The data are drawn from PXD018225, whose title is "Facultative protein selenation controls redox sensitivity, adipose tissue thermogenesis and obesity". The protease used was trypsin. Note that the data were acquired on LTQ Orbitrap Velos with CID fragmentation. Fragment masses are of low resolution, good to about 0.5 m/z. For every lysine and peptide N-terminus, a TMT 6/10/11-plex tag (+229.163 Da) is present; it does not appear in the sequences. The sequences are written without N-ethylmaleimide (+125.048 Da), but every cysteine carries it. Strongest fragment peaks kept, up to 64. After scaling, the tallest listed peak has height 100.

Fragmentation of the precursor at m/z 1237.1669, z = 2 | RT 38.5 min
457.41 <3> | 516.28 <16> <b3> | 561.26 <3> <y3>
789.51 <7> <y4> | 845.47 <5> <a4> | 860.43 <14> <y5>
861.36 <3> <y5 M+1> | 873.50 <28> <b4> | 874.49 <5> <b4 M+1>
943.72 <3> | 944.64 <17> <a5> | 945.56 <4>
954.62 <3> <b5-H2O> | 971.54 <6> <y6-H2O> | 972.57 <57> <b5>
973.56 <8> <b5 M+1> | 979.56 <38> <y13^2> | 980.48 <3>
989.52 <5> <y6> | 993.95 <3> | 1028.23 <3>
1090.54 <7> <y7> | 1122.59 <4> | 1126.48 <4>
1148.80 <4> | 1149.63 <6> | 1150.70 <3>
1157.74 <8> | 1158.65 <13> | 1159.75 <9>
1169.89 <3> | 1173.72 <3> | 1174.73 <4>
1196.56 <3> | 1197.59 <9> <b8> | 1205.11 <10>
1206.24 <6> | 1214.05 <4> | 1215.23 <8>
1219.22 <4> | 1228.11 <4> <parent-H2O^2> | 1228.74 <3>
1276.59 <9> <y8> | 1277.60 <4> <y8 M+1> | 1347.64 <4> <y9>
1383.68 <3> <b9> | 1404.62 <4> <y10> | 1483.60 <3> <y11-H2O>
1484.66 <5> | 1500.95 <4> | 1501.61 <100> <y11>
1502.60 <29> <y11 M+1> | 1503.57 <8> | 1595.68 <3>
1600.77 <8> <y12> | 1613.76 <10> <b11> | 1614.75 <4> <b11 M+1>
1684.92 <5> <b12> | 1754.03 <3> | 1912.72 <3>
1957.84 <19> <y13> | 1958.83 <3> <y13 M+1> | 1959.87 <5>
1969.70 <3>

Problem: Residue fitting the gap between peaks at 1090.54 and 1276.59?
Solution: The separation is 186.05, consistent with tryptophan (W) at residue mass 186.08.

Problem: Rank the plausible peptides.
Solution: GNDKVPGAWTEACGQK
Est. probability: 0.99
Also possible: none